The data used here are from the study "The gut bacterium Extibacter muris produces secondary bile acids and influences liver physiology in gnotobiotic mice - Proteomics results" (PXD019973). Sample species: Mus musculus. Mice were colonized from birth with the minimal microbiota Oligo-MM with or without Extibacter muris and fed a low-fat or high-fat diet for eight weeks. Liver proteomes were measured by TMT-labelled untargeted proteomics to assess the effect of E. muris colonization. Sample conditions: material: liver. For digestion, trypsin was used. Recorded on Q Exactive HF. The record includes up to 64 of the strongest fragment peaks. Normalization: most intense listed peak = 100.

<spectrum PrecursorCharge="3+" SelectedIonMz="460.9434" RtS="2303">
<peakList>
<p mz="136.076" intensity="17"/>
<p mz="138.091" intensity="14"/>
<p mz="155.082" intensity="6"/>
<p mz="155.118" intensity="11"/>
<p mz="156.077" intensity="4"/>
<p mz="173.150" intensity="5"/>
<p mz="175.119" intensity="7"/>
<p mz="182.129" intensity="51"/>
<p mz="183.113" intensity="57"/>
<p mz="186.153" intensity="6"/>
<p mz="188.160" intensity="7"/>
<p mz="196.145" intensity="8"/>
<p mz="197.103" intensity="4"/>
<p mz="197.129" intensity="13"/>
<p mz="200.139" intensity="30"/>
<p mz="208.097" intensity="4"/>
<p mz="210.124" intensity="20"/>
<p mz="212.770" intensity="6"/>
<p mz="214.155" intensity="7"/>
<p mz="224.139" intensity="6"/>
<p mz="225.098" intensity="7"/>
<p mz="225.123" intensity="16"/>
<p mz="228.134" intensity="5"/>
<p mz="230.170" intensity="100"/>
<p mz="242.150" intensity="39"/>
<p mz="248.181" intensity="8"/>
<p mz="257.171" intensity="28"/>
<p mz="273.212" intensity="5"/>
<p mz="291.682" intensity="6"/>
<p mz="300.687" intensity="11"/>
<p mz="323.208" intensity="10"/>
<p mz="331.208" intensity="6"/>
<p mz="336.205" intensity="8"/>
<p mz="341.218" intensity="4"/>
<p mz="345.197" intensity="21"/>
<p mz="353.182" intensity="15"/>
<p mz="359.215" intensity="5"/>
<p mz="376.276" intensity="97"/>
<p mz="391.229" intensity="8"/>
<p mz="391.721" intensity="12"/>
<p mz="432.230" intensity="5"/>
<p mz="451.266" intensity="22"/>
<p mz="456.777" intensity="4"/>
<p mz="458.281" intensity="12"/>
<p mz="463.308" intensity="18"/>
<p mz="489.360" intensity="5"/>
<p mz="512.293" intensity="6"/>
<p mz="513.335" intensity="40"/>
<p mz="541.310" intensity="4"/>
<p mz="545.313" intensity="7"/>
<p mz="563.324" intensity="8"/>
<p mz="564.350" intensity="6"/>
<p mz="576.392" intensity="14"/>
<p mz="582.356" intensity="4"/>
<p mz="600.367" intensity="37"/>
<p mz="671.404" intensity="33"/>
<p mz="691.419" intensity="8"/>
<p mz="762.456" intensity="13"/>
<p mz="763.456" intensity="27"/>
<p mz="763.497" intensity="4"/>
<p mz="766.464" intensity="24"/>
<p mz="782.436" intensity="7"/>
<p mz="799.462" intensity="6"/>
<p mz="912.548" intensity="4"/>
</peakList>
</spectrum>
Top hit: QVLQLQASHK[TMT6plex]
Reliability: 99%
Formula: C58[13C]4H106N17[15N]O17; Calculated monoisotopic mass: 1379.8088 Da; Cleavages seen: 8 of 9; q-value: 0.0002; Precursor neutral mass: 1379.808 Da; Order taken from the database: Q1-V2
Matched peaks: 376.276 -> y(1); 513.335 -> y(2); 257.171 -> y(2) 2+; 600.367 -> y(3); 300.687 -> y(3) 2+; 671.404 -> y(4); 336.205 -> y(4) 2+; 799.462 -> y(5); 912.548 -> y(6); 456.777 -> y(6) 2+; 228.134 -> b(2); 341.218 -> b(3); 582.356 -> b(5); 291.682 -> y(3)-H2O 2+; 782.436 -> y(5)-NH3; 391.229 -> y(5)-H2O 2+; 391.721 -> y(5)-NH3 2+; 512.293 -> y(7)-NH3 2+; 210.124 -> b(2)-H2O; 323.208 -> b(3)-H2O; 451.266 -> b(4)-H2O; 564.350 -> b(5)-H2O; 200.139 -> a(2); 197.103 -> SH-CO internal; 214.155 -> LQ-CO internal; 225.098 -> SH internal; 242.150 -> LQ internal; 230.170 -> cleaved tag